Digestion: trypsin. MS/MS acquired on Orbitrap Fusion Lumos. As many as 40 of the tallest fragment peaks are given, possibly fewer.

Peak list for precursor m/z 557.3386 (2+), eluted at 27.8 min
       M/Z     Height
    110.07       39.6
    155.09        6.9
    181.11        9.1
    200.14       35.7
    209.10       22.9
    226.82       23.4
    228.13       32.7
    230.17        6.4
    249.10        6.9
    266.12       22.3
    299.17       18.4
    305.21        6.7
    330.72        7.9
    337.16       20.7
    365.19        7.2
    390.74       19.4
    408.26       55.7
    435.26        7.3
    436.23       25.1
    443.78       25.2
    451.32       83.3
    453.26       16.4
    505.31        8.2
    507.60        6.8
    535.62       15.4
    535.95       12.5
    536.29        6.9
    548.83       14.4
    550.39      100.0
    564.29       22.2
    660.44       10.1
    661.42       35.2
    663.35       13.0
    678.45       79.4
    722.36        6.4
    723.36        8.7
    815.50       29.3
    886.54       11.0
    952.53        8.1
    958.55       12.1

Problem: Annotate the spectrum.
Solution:
Imm-H 110.07
internal AH-CO 181.11
a2 200.14
internal AH 209.10
b2 228.13
internal HQ 266.12
b3 299.17
cleaved tag 305.21
internal AHQ 337.16
internal HQV 365.19
y4²⁺ 408.26
y5-NH3²⁺ 435.26
b4 436.23
y5²⁺ 443.78
y1 451.32
a5 536.29
precursor-NH3²⁺ 548.83
y2 550.39
b5 564.29
y3-H2O 660.44
y3-NH3 661.42
b6 663.35
y3 678.45
y4 815.50
y5 886.54

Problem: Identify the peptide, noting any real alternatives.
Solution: NIAHQVK(+304.21)
Assignment confidence: 0.95